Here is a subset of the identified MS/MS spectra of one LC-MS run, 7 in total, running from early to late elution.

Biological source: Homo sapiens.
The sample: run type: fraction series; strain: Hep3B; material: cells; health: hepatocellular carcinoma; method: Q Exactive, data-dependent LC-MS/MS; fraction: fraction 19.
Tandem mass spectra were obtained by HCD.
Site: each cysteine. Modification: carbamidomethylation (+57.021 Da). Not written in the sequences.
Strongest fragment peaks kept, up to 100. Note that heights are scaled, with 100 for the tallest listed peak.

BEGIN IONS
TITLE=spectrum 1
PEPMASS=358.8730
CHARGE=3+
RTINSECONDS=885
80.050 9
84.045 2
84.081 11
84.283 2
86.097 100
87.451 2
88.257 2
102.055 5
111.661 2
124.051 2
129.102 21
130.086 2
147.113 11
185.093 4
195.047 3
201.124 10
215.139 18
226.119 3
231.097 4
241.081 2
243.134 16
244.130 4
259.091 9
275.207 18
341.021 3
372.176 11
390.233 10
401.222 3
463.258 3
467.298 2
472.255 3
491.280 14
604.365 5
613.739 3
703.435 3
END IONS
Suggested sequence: LEEVLTN[Deamidated]KK
Certainty: almost certain
Mass error: +0.3 ppm
Intensity explained: 84%
Residues the ladder does not order: L1-E2
Annotation: 84.045 E-H2O immonium; 84.081 K-NH3 immonium; 86.097 L/I immonium; 102.055 E immonium; 129.102 y1-H2O; 130.086 y1-NH3; 147.113 y1; 215.139 a2; 231.097 int(EE-CO); 241.081 int(EE-H2O); 243.134 b2; 244.130 int(N[Deamidated]K); 259.091 int(EE); 275.207 y2; 372.176 b3; 390.233 y3; 472.255 y8-H2O++; 491.280 y4; 604.365 y5; 703.435 y6

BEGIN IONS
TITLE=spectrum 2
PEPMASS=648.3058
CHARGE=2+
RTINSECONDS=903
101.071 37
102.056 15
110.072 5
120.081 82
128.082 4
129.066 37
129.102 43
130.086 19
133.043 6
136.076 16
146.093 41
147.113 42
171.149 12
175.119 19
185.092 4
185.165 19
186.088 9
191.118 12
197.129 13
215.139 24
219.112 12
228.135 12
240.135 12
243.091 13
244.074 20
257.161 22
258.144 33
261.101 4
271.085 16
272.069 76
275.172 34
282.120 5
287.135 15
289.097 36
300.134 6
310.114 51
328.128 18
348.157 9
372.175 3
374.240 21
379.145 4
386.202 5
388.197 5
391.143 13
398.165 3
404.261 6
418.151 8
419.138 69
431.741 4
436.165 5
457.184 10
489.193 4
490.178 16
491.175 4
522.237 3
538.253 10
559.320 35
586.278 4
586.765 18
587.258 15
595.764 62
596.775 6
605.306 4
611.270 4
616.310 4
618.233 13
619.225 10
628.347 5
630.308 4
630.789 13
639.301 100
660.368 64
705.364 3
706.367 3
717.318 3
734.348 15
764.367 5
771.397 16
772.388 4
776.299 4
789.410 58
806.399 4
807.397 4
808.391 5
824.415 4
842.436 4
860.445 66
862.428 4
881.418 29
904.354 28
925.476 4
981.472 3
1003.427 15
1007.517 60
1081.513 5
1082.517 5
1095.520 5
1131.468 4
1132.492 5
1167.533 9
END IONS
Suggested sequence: QCFAETGQVQK
Certainty: almost certain
Mass error: -0.4 ppm
Intensity explained: 64%
Residues the ladder does not order: Q1-C2, G7-Q8
Annotation: 101.071 a1; 102.056 E immonium; 120.081 F immonium; 129.102 y1-H2O; 130.086 y1-NH3; 133.043 C(cam) immonium; 147.113 y1; 186.088 int(GQ); 191.118 int(FA-CO); 219.112 int(FA); 228.135 int(QV); 257.161 y2-H2O; 258.144 y2-NH3; 261.101 a2; 271.085 b2-H2O; 272.069 b2-NH3; 275.172 y2; 287.135 int(TGQ); 289.097 b2; 348.157 int(FAE); 374.240 y3; 379.145 int(CFA); 386.202 y7-H2O++; 418.151 b3-H2O; 419.138 b3-NH3; 436.165 b3; 489.193 b4-H2O; 490.178 b4-NH3; 559.320 y5; 618.233 b5-H2O; 619.225 b5-NH3; 639.301 prec-H2O++; 660.368 y6; 771.397 y7-H2O; 772.388 y7-NH3; 776.299 b7-H2O; 789.410 y7; 842.436 y8-H2O; 860.445 y8; 904.354 b8-H2O; 1003.427 b9-H2O; 1007.517 y9

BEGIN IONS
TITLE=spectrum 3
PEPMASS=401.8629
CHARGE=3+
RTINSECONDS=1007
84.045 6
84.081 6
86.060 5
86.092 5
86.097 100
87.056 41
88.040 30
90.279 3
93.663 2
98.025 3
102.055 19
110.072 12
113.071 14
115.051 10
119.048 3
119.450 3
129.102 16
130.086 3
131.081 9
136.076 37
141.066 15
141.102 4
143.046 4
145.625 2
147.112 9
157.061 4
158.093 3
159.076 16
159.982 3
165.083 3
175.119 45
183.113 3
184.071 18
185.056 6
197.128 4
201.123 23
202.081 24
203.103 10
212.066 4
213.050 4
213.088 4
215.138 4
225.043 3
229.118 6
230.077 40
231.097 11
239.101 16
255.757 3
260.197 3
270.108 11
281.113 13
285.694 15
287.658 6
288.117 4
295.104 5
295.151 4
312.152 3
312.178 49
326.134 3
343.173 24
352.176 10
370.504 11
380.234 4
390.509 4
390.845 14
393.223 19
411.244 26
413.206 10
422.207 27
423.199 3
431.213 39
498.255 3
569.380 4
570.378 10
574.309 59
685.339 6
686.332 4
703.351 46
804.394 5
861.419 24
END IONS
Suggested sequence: NDLGTEYVHR
Certainty: almost certain
Mass error: -0.9 ppm
Intensity explained: 74%
Residues the ladder does not order: N1-D2
Annotation: 84.045 E-H2O immonium; 86.097 L/I immonium; 87.056 a1; 88.040 D immonium; 102.055 E immonium; 110.072 H immonium; 131.081 int(GT-CO); 136.076 Y immonium; 141.066 int(GT-H2O); 158.093 y1-NH3; 159.076 int(GT); 175.119 y1; 201.123 int(DL-CO); 202.081 a2; 203.103 int(TE-CO); 212.066 b2-H2O; 213.050 b2-NH3; 213.088 int(TE-H2O); 229.118 int(DL); 230.077 b2; 231.097 int(TE); 270.108 int(GTE-H2O); 287.658 y4++; 288.117 int(GTE); 295.151 y2-NH3; 312.178 y2; 326.134 b3-NH3; 343.173 y5-H2O++; 352.176 y5++; 411.244 y3; 422.207 y7-H2O++; 431.213 y7++; 574.309 y4; 685.339 y5-H2O; 703.351 y5; 804.394 y6; 861.419 y7

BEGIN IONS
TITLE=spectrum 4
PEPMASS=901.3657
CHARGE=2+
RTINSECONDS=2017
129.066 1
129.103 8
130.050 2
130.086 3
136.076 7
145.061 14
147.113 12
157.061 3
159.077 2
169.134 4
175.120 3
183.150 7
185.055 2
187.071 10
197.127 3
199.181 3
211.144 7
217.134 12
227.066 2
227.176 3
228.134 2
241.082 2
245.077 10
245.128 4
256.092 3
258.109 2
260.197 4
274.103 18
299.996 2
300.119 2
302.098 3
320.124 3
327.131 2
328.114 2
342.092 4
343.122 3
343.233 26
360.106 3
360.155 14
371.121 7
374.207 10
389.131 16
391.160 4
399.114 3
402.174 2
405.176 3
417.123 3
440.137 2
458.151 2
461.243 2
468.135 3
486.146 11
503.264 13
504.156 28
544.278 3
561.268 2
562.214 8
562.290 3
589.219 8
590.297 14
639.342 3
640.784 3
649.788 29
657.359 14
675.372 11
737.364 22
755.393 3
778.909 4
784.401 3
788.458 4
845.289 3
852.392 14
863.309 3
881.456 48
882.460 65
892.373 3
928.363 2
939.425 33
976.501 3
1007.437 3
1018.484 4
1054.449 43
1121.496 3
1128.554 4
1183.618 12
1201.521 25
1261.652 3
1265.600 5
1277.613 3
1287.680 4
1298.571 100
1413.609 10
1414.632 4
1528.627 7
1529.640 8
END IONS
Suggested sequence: SGEDDPFDSDFSCPVK
Certainty: almost certain
Mass error: +1.1 ppm
Intensity explained: 64%
Residues the ladder does not order: S1-G2, P14-V15
Annotation: 129.103 y1-H2O; 130.086 y1-NH3; 145.061 b2; 147.113 y1; 159.077 int(GE-CO); 169.134 int(PV-CO); 187.071 int(GE); 197.127 int(PV); 217.134 int(PF-CO); 227.066 int(ED-H2O); 245.077 int(ED); 245.128 int(PF); 256.092 b3-H2O; 274.103 b3; 302.098 int(GED); 328.114 int(DDP); 342.092 int(EDD-H2O); 343.233 y3; 360.106 int(EDD); 360.155 int(DPF); 371.121 b4-H2O; 389.131 b4; 417.123 int(GEDD); 486.146 b5-H2O; 503.264 y4; 504.156 b5; 562.214 int(PFDSD); 590.297 y5; 640.784 y11-H2O++; 649.788 y11++; 737.364 y6; 845.289 b8-H2O; 852.392 y7; 863.309 b8; 939.425 y8; 1054.449 y9; 1201.521 y10; 1298.571 y11; 1413.609 y12; 1528.627 y13; 1529.640 y13 13C

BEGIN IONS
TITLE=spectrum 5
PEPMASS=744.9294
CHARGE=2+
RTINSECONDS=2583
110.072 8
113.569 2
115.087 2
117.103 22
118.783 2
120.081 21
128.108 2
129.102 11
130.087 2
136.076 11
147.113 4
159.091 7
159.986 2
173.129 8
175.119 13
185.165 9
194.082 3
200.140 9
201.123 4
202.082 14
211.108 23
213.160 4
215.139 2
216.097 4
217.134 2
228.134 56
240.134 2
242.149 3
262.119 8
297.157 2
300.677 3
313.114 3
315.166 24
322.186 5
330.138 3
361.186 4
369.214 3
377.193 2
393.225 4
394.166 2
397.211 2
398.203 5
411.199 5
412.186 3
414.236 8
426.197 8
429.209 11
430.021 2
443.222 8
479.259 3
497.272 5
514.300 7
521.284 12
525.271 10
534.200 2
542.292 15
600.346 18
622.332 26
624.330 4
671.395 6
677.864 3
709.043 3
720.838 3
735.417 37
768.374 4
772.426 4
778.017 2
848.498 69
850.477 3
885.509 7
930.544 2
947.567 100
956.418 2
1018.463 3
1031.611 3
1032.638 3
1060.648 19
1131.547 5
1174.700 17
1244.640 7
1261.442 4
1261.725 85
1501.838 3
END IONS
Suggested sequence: VQSNIVLLTQAFR
Certainty: almost certain
Mass error: -1.2 ppm
Intensity explained: 73%
Residues the ladder does not order: V1-Q2
Annotation: 120.081 F immonium; 175.119 y1; 185.165 int(IV-CO); 200.140 a2; 202.082 int(SN); 211.108 b2-NH3; 213.160 int(IV); 215.139 int(LT); 216.097 int(QS); 228.134 b2; 297.157 b3-H2O; 315.166 b3; 322.186 y2; 330.138 int(QSN); 393.225 y3; 411.199 b4-H2O; 412.186 b4-NH3; 414.236 int(SNIV); 429.209 b4; 443.222 int(QSNI); 514.300 a5; 521.284 y4; 525.271 b5-NH3; 542.292 b5; 622.332 y5; 624.330 b6-NH3; 735.417 y6; 848.498 y7; 930.544 y8-NH3; 947.567 y8; 1060.648 y9; 1174.700 y10; 1261.725 y11

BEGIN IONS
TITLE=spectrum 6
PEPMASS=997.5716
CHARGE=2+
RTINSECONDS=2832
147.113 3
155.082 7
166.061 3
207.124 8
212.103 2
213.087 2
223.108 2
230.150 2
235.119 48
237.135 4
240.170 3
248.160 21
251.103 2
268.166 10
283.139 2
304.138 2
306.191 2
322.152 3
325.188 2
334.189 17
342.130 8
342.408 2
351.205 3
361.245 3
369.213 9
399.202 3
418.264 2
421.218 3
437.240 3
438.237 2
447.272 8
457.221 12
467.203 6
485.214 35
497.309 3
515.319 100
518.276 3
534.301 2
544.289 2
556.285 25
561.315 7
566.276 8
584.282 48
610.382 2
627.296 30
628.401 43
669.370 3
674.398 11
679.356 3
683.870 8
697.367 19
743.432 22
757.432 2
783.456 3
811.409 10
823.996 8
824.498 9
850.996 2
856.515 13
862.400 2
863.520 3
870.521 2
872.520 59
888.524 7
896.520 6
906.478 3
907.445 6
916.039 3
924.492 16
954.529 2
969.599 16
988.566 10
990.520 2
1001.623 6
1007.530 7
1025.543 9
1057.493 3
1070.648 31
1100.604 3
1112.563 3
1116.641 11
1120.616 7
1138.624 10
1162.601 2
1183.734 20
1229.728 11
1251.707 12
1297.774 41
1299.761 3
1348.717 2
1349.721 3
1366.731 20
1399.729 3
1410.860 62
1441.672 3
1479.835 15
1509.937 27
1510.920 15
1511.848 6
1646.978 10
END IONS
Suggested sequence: YSPHVLNLTLIDLPGITK
Certainty: almost certain
Mass error: +1.9 ppm
Intensity explained: 84%
Residues the ladder does not order: none
Annotation: 147.113 y1; 155.082 int(PG); 207.124 int(PH-CO); 223.108 a2; 230.150 y2-H2O; 235.119 int(PH); 237.135 int(HV); 248.160 y2; 251.103 b2; 268.166 int(LPG); 322.152 int(SPH); 334.189 int(PHV); 361.245 y3; 369.213 int(PGIT); 418.264 y4; 421.218 int(SPHV); 447.272 int(PHVL); 457.221 a4; 467.203 b4-H2O; 485.214 b4; 497.309 y5-H2O; 515.319 y5; 556.285 a5; 561.315 int(PHVLN); 566.276 b5-H2O; 584.282 b5; 628.401 y6; 669.370 a6; 674.398 int(PHVLNL); 679.356 b6-H2O; 683.870 b12++; 697.367 b6; 743.432 y7; 811.409 b7; 823.996 y15++; 824.498 y15++ 13C; 856.515 y8; 863.520 y16-H2O++; 872.520 y16++; 906.478 b8-H2O; 916.039 y17++; 924.492 b8; 969.599 y9; 988.566 prec-H2O++; 1007.530 b9-H2O; 1025.543 b9; 1070.648 y10; 1120.616 b10-H2O; 1138.624 b10; 1183.734 y11; 1251.707 b11; 1297.774 y12; 1348.717 b12-H2O; 1349.721 b12-NH3; 1366.731 b12; 1410.860 y13; 1479.835 b13; 1509.937 y14; 1646.978 y15

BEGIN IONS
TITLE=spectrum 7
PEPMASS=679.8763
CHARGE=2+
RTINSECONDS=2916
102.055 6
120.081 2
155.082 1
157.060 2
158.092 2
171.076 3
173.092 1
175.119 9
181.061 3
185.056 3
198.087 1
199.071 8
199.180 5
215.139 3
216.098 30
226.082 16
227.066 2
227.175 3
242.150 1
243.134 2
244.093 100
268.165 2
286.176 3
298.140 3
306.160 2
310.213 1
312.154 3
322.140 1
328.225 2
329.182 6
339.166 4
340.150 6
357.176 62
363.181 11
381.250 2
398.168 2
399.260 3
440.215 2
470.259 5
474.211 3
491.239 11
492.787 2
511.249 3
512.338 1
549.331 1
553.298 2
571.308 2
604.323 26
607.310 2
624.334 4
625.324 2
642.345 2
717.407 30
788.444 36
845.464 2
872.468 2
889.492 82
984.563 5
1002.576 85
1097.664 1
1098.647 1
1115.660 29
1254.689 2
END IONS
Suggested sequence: NEILTAIIQGMR
Certainty: almost certain
Mass error: -0.5 ppm
Intensity explained: 93%
Residues the ladder does not order: N1-E2
Annotation: 102.055 E immonium; 155.082 int(TA-H2O); 158.092 y1-NH3; 173.092 int(TA); 175.119 y1; 199.180 int(IL-CO); 215.139 int(LT); 216.098 a2; 226.082 b2-H2O; 227.066 b2-NH3; 227.175 int(IL); 242.150 int(IQ); 243.134 int(EI); 244.093 b2; 268.165 int(LTA-H2O); 286.176 int(LTA); 306.160 y2; 310.213 int(ILT-H2O); 328.225 int(ILT); 329.182 a3; 339.166 b3-H2O; 340.150 b3-NH3; 357.176 b3; 363.181 y3; 399.260 int(ILTA); 470.259 b4; 474.211 y4-NH3; 491.239 y4; 492.787 y9-H2O++; 549.331 y10-H2O++; 553.298 b5-H2O; 571.308 b5; 604.323 y5; 624.334 b6-H2O; 625.324 b6-NH3; 642.345 b6; 717.407 y6; 788.444 y7; 872.468 y8-NH3; 889.492 y8; 984.563 y9-H2O; 1002.576 y9; 1115.660 y10